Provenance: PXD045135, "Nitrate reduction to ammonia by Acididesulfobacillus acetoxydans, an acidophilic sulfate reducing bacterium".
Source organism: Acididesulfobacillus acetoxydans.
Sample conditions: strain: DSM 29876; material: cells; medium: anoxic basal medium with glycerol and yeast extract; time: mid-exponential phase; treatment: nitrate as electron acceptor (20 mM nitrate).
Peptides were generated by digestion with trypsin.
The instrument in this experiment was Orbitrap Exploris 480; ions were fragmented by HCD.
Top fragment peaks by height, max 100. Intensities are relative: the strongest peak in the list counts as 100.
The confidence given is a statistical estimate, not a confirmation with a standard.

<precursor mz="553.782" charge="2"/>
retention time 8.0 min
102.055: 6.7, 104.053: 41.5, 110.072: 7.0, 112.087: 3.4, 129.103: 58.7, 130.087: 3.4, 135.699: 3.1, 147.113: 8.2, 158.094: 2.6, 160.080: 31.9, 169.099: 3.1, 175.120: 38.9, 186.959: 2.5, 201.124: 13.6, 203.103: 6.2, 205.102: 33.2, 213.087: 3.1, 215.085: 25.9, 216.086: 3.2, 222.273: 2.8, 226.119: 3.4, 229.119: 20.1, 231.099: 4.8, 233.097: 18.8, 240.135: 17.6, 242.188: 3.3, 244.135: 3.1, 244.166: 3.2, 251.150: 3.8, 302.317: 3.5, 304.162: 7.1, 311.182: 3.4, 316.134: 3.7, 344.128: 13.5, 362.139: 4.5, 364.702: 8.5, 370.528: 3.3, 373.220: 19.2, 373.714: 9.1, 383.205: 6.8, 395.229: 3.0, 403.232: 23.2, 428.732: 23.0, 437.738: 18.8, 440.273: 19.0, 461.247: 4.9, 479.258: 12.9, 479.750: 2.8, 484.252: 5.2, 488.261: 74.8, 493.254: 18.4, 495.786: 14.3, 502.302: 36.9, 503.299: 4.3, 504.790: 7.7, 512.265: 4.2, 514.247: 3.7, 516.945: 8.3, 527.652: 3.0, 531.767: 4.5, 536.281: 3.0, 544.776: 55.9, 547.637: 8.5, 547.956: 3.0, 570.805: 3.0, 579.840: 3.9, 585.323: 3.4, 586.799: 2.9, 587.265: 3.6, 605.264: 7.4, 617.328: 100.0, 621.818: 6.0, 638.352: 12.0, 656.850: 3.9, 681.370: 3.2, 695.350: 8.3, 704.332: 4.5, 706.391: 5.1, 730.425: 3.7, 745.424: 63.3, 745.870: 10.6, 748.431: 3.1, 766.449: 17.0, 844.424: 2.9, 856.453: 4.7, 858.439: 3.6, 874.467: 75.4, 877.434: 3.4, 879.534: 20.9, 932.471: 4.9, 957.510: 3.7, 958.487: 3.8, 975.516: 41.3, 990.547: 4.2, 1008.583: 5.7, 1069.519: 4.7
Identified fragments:
- imm. E, 102.06
- imm. M, 104.05
- imm. R-NH3, 112.09
- y1-NH3, 158.09
- y1, 175.12
- int TE-CO, 203.10
- a2, 205.10
- int TE-H2O, 213.09
- b2-H2O, 215.09
- int TE, 231.10
- b2, 233.10
- y2, 304.16
- b3-H2O, 344.13
- b3, 362.14
- y6-NH3++, 364.70
- y6++, 373.22
- y3, 403.23
- y7-H2O++, 428.73
- y7++, 437.74
- y8-H2O++, 479.26
- y8-NH3++, 479.75
- y8++, 488.26
- y4, 502.30
- precursor-H2O++, 544.78
- b5, 605.26
- y5, 617.33
- b6, 704.33
- y6, 745.42
- y7-H2O, 856.45
- y7, 874.47
- y8-H2O, 957.51
- y8-NH3, 958.49
- y8, 975.52
Proposed peptides:
1) MTEKDVVER (prob. 0.99)
Mods: none; Bond coverage: 8 of 8; Precursor neutral mass: 1105.549 Da; Order taken from the database: none
Probably co-isolated: VELKDKTFK (2+), giving y1 147.11, b2 229.12, y3 395.23, b5 585.32, y5 638.35, y6 766.45, y7 879.53, y8 1008.58